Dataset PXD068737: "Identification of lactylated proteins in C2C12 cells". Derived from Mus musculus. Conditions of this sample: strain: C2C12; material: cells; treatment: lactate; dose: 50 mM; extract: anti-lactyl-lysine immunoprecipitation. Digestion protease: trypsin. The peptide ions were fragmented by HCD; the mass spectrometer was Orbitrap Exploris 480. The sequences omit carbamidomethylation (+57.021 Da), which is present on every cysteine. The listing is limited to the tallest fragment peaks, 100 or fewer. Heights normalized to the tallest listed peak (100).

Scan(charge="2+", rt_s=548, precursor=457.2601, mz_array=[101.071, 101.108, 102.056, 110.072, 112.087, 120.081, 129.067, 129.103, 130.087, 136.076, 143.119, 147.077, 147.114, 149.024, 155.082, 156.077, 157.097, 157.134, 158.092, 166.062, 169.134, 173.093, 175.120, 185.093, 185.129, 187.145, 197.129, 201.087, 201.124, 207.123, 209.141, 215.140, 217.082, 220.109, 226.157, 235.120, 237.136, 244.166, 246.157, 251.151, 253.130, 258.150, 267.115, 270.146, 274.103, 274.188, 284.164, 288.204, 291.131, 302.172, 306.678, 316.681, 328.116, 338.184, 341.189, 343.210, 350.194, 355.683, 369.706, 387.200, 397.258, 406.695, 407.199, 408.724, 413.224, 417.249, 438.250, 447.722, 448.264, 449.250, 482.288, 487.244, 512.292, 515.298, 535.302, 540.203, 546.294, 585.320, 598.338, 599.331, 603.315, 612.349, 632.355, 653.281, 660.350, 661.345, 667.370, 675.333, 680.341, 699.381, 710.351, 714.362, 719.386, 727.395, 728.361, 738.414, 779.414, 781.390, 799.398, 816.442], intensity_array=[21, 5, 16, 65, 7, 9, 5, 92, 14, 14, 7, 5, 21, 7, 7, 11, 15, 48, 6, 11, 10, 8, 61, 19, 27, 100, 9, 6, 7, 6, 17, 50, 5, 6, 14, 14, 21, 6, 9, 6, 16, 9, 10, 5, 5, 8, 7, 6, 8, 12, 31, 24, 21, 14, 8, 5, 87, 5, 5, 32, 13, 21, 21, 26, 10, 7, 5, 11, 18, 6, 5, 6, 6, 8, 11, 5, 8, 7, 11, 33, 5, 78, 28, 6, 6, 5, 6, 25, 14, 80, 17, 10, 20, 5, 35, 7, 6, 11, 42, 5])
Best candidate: TLSPKPDR [95%]
Elemental formula: C39H68N12O13 | Calculated mass: 912.5029 Da | Bonds covered: 5 of 7 | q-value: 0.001 | Source protein: Actin-binding Rho-activating protein (Abra, Q8BUZ1) | Precursor neutral mass: 912.506 Da | Residues whose order the peaks leave open: T1-L2, P6-D7
Assigned peaks: a2 (187.145), y6²⁺ (350.194), y6 (699.381), y5 (612.349), y1 (175.120), b2 (215.140), y3 (387.200), y5²⁺ (306.678), b3 (302.172), y4²⁺ (258.150), b2-H2O (197.129), y4 (515.298), y6-H2O²⁺ (341.189), immonium R-NH3 (112.087), b3-H2O (284.164), y1-NH3 (158.092), immonium K (101.108)